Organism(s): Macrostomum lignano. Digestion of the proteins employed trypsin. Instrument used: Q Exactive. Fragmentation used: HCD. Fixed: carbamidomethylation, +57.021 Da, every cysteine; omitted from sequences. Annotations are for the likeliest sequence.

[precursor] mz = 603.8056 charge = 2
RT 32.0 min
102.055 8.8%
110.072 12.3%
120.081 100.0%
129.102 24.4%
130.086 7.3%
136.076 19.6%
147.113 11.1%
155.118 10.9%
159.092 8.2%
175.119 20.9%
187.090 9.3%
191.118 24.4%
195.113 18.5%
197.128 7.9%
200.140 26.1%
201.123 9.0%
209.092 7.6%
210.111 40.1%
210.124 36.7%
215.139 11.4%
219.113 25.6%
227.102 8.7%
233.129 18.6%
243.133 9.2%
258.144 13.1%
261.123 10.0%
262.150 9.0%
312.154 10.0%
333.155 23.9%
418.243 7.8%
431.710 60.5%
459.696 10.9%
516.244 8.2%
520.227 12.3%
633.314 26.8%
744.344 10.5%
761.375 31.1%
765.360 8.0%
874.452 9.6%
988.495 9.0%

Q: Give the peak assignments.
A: imm(F) at 120.08, y1 at 175.12, a2 at 191.12, b2 at 219.11, b3 at 333.16, y4 at 520.23, y5 at 633.31, y6-NH3 at 744.34, y6 at 761.38, y7 at 874.45, y8 at 988.50

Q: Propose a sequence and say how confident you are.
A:
* FANIQLNCAR | very strong

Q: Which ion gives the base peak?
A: The annotation at m/z 120.081 is imm(F), which stands for the immonium ion of phenylalanine.